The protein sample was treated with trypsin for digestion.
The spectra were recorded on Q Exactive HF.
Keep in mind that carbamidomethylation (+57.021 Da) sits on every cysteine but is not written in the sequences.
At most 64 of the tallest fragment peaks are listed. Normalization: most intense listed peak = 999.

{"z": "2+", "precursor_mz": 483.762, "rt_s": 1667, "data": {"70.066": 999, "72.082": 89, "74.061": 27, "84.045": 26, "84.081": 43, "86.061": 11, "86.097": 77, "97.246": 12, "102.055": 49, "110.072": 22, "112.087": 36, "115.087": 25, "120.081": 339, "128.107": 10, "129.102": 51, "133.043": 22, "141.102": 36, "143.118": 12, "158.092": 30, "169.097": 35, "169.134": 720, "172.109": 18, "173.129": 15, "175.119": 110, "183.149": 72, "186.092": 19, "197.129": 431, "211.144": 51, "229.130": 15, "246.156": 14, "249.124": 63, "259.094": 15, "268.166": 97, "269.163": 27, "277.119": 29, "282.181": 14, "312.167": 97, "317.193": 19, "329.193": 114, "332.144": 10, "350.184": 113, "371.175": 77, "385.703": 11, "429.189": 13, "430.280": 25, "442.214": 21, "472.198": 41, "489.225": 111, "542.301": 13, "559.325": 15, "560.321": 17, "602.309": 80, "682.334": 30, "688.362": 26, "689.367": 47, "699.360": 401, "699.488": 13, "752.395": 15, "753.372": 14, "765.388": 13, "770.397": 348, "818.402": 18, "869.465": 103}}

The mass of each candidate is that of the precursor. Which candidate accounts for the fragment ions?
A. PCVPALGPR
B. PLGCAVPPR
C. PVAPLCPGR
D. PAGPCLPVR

Best fit: C

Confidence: 99%
Interpreted peaks: 70.066: immonium P, 72.082: immonium V, 86.097: immonium L/I, 112.087: immonium R-NH3, 133.043: immonium C(cam), 141.102: internal AP-CO, 158.092: y1-NH3, 169.097: internal AP, 169.134: a2, 175.119: y1, 183.149: internal PL-CO, 197.129: b2, 211.144: internal PL, 268.166: b3, 282.181: internal APL, 312.167: y3-NH3, 329.193: y3, 350.184: y6^2, 371.175: internal PLC, 385.703: y7^2, 442.214: internal APLC, 472.198: y4-NH3, 489.225: y4, 602.309: y5, 682.334: y6-NH3, 699.360: y6, 753.372: y7-NH3, 770.397: y7, 869.465: y8